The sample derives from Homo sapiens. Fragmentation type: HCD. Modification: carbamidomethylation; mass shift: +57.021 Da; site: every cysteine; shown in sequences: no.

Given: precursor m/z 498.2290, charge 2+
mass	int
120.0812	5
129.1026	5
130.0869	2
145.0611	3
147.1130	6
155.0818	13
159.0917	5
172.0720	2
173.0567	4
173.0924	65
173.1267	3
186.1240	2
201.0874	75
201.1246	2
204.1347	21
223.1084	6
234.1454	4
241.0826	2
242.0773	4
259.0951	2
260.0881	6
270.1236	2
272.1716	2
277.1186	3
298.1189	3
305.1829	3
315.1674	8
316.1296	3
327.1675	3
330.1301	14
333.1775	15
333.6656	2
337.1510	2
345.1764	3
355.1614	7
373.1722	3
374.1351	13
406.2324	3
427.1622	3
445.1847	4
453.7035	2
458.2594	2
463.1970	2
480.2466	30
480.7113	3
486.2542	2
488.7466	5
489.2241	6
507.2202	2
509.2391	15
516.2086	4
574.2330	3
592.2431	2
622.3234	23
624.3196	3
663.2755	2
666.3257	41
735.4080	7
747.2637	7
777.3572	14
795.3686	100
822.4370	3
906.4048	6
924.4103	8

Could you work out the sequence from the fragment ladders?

The neutral mass of the precursor (m/z 498.2290, 2+) is 994.443 Da.

y series, read from the C-terminus, beginning at water plus a proton (19.018):
y1 147.1130: +128.0952 = K
y2 204.1347: +57.0217 = G
y3 333.1775: +129.0428 = E
y4 480.2466: +147.0691 = F
y5 666.3257: +186.0791 = W
y6 795.3686: +129.0429 = E
y7 924.4103: +129.0417 = E
Remainder from the last y ion to MH+: 71.04 = A

Beginning at a proton (1.007), read the b ions from the N-terminus:
b2 201.0874: +200.0801 = a mass that would fit A + E
b3 330.1301: +129.0427 = E
b4 516.2086: +186.0785 = W
b5 663.2755: +147.0669 = F
From the last b ion to the whole peptide (MH+, less water): 314.16 = a mass that would fit K + W

Matched peptide: AEEWFEGK. Calculated mass: 994.440 Da.

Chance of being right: 0.99
Peak labels: 147.1130 = y1 | 204.1347 = y2 | 333.1775 = y3 | 480.2466 = y4 | 666.3257 = y5 | 333.6656 = y5++ | 795.3686 = y6 | 924.4103 = y7 | 201.0874 = b2 | 330.1301 = b3 | 516.2086 = b4 | 663.2755 = b5 | 129.1026 = y1-H2O | 130.0869 = y1-NH3 | 186.1240 = y2-H2O | 315.1674 = y3-H2O | 777.3572 = y6-H2O | 906.4048 = y7-H2O | 453.7035 = y7-H2O++ | 173.0924 = a2 | 489.2241 = parent-H2O++ | 241.0826 = int(EE-H2O) | 259.0951 = int(EE) | 277.1186 = int(FE) | 298.1189 = int(EW-H2O) | 316.1296 = int(EW) | 445.1847 = int(EWF-H2O) | 463.1970 = int(EWF) | 592.2431 = int(EEWF) | 120.0812 = imm F | 159.0917 = imm W